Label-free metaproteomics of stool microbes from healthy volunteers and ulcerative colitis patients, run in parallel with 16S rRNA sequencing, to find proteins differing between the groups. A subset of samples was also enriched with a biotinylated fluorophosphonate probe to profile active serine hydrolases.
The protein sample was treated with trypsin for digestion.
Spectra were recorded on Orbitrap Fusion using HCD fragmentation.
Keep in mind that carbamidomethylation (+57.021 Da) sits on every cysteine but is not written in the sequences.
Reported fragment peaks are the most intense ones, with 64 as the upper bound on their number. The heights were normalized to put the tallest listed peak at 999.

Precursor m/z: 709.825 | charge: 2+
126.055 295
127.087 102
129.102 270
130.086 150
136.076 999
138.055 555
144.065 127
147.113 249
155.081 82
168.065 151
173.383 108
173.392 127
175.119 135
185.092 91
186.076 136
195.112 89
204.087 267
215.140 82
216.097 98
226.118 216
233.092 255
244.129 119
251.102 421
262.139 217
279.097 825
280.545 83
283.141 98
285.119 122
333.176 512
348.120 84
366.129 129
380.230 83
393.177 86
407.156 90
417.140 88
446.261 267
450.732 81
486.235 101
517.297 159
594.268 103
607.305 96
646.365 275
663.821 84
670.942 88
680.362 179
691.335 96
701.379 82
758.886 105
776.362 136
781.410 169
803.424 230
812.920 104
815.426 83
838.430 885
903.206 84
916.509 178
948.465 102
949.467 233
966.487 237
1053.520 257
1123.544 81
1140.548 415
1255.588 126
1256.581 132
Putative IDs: {"YDSSQGTYALADK": "secure"}
Modifications: none | Elemental formula: C61H91N15O24 | Matched intensity: 57% | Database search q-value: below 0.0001 | Precursor neutral mass: 1417.635 Da
Peak annotations: 129.102 = y1-H2O | 130.086 = y1-NH3 | 136.076 = imm. Y | 147.113 = y1 | 216.097 = int. SQ | 244.129 = y2-H2O | 251.102 = a2 | 262.139 = y2 | 279.097 = b2 | 333.176 = y3 | 348.120 = b3-H2O | 366.129 = b3 | 393.177 = int. GTYA | 446.261 = y4 | 517.297 = y5 | 680.362 = y6 | 781.410 = y7 | 838.430 = y8 | 949.467 = y9-NH3 | 966.487 = y9 | 1053.520 = y10 | 1140.548 = y11 | 1255.588 = y12 | 1256.581 = y12 iso1